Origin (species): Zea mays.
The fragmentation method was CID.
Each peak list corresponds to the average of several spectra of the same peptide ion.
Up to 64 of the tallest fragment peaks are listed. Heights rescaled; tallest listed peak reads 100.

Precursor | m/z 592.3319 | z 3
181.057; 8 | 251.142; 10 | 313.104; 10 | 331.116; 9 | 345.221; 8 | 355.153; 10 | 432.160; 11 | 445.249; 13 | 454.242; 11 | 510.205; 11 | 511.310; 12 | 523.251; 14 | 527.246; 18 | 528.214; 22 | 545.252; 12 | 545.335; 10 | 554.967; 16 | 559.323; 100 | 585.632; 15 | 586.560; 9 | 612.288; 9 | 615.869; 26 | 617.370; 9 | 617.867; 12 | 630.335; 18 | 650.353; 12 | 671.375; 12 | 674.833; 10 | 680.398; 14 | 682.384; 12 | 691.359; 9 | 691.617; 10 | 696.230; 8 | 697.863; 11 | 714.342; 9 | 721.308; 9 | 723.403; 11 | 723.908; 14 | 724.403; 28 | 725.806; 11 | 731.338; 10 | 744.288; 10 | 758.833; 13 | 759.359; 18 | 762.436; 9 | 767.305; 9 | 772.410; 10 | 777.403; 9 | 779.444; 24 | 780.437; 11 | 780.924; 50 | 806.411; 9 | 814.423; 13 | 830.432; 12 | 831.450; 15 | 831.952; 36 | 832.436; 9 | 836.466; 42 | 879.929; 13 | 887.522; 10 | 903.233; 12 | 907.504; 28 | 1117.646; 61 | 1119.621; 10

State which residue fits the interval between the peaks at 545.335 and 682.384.
The spacing of 137.049 matches histidine (H), whose residue mass is 137.059.

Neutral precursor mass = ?
Computed: 1773.974 Da. Method: (m/z − 1.00728) × 3.

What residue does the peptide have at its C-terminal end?
Arginine (R)

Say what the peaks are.
internal DSQ: 331.116
y3: 345.221
y9-H2O²⁺: 445.249
b5-H2O: 527.246
b5-NH3: 528.214
b5: 545.252
y5: 545.335
y11²⁺: 559.323
y12²⁺: 615.869
y13-NH3²⁺: 671.375
y6: 682.384
y14²⁺: 723.403
y14²⁺ 13C: 723.908
y7-NH3: 762.436
b15²⁺: 772.410
y7: 779.444
y7 13C: 780.437
y15²⁺: 780.924
y16²⁺: 831.450
y8: 836.466
y9: 907.504
y11: 1117.646

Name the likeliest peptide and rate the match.
ITDSQIPLAGPHSIIGR [99%]